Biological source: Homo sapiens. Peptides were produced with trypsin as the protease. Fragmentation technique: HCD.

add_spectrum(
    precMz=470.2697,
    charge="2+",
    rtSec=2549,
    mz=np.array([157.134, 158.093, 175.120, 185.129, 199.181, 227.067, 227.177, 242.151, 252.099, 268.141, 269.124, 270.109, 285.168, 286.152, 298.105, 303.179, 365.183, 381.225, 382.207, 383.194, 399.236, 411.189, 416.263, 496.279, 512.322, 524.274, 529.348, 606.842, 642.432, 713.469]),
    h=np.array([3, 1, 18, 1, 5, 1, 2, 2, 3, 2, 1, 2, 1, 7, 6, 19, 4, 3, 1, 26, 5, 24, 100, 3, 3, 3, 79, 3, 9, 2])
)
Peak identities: int. AL-CO at 157.134 | y1-NH3 at 158.093 | y1 at 175.120 | int. AL at 185.129 | int. LI-CO at 199.181 | b2 at 227.067 | int. LI at 227.177 | int. LQ at 242.151 | a3 at 270.109 | y2-H2O at 285.168 | y2-NH3 at 286.152 | b3 at 298.105 | y2 at 303.179 | a4 at 383.194 | y3-NH3 at 399.236 | b4 at 411.189 | y3 at 416.263 | a5 at 496.279 | y4-NH3 at 512.322 | b5 at 524.274 | y4 at 529.348 | y5 at 642.432 | y6 at 713.469
Leading candidate: (-17.03)-QDALILQR 99%
Theoretical neutral mass: 938.5185 Da; Precursor mass error: +6.7 ppm; Matched intensity: 95%; Cleavages seen: 6 of 7; Source protein: tRNA-splicing endonuclease subunit Sen2 (TSEN2, Q8NCE0); Residues: 225-232; Protein's organism: Homo sapiens; Precursor neutral mass: 938.525 Da